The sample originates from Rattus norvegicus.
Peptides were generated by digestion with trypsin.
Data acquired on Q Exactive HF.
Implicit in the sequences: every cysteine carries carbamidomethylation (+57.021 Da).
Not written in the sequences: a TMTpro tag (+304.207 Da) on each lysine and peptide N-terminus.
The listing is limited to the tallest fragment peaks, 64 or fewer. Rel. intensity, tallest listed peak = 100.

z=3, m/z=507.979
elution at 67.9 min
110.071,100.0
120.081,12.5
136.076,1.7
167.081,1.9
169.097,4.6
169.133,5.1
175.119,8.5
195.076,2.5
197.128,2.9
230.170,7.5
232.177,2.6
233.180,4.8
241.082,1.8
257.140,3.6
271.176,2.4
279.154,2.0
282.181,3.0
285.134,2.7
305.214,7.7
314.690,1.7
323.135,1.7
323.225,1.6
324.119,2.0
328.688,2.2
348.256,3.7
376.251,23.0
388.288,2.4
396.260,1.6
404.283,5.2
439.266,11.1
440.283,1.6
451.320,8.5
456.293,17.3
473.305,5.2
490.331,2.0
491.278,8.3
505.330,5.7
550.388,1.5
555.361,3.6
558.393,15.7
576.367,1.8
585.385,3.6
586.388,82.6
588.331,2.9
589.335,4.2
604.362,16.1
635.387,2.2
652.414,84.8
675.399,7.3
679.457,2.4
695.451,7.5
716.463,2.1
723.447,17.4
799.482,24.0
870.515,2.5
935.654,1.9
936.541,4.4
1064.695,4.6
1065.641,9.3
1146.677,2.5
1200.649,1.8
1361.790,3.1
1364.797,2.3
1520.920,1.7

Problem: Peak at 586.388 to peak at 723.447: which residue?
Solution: The observed gap, 137.059, agrees with the residue mass of histidine (H), 137.059.

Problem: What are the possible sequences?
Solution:
  APLHFPVPAIR, confident

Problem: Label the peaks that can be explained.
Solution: 175.119 is y1; 456.293 is y4; 555.361 is y5; 652.414 is y6; 799.482 is y7; 936.541 is y8; 1146.677 is y10; 376.251 is b1; 473.305 is b2; 586.388 is b3; 723.447 is b4; 870.515 is b5; 271.176 is y2-17; 439.266 is y4-17; 635.387 is y6-17; 348.256 is a1; 558.393 is a3; 695.451 is a4; 169.097 is internal PA; 169.133 is internal PV-28; 197.128 is internal PV; 257.140 is internal HF-28; 282.181 is internal PAI; 285.134 is internal HF; 110.071 is H immonium; 120.081 is F immonium; 305.214 is tag ion

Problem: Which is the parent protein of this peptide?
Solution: Autophagy related 2B (Atg2b, F1MAF8), residues 1536 to 1546 (other genes whose proteins hold it: 1).

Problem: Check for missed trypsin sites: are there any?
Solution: No, none.

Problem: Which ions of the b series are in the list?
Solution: b1, b2, b3, b4 and b5.